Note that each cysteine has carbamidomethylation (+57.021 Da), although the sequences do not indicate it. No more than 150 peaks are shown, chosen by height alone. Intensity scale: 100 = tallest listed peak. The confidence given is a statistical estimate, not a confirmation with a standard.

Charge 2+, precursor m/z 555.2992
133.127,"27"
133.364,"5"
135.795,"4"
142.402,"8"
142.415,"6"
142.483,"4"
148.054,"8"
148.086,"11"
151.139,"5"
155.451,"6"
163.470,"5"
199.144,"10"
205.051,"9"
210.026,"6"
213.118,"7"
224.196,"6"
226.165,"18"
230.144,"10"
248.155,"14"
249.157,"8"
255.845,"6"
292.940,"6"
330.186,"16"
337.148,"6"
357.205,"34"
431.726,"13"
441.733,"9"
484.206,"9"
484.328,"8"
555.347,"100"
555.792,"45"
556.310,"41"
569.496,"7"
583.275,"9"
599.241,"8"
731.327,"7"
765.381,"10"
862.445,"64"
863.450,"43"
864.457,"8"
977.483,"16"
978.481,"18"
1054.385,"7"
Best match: K[Label:2H(4)]DPEQEVEK[Label:2H(4)]
ID confidence: firm, 99%
Bonds covered: 4 of 8
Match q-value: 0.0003
Taxon: Homo sapiens
Precursor neutral mass: 1108.584 Da
Residues the ladder does not order: E4-E8
Identified fragments: y7+ (862.445), y7+ M+1 (863.450), y1-H2O+ (133.127), y8+ M+1 (978.481), y8+ (977.483), b2+ (248.155), y7++ (431.726), y6+ (765.381), b2-H2O+ (230.144), internal PEQE (484.206), internal PEQEV (583.275), y7+ M+2 (864.457), y1+ (151.139)

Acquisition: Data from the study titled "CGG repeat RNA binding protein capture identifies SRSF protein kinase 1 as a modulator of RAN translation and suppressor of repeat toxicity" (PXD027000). Organism of origin: Homo sapiens. The sample: strain: HEK293T; material: cells; extract: FLAG pull-down of PP7-tagged RNA. Protein cleavage by trypsin. Fragmentation was carried out by HCD, with Orbitrap Fusion as the instrument.